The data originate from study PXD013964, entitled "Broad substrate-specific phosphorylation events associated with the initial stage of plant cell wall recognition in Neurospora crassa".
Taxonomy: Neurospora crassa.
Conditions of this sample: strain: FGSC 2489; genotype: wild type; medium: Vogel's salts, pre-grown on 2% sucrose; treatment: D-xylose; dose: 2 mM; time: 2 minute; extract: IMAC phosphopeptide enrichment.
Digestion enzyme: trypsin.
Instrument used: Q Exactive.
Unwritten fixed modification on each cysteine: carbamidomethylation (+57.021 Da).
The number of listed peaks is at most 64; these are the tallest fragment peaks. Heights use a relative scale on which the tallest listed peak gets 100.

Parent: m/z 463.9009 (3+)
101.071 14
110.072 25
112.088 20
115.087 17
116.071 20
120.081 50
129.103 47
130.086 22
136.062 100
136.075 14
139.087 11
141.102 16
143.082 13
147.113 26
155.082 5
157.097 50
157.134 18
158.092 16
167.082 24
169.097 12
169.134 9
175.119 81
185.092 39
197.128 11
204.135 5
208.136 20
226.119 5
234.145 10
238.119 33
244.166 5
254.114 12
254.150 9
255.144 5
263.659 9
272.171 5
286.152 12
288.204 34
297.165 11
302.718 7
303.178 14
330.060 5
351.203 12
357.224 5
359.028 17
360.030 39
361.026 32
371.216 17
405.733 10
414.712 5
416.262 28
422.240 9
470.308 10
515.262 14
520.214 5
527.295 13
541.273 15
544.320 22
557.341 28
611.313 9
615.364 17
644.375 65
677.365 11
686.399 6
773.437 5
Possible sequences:
  ALS[Phospho]PAPSAAQLQR - 98%
Modified residues: phosphorylation on S3
Molecular formula: C56H97N18O21P
Calculated monoisotopic mass: 1388.6813 Da
Mass error: -0.3 ppm
Share of listed intensity explained: 25%
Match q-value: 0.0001
Source protein: Transmembrane domain transporter (NCU03783, Q1K7A0)
Species: Neurospora crassa
Observed mass: 1388.681 Da
Residues the ladder does not order: A1-A5
Peak identities: y1 +R = 175.119, y2 +Q = 303.178, y3 +L = 416.262, y4 +Q = 544.320, y5 +A = 615.364, y6 +A = 686.399, y7 +S = 773.437, b5 = 520.214, y1-NH3 = 158.092, y2-NH3 = 286.152, y4-NH3 = 527.295, b3-H3PO4 = 254.150, b4-H3PO4 = 351.203, b5-H3PO4 = 422.240, b8-H3PO4 = 677.365, a2 = 157.134, immonium Q = 101.071, immonium R-NH3 = 112.088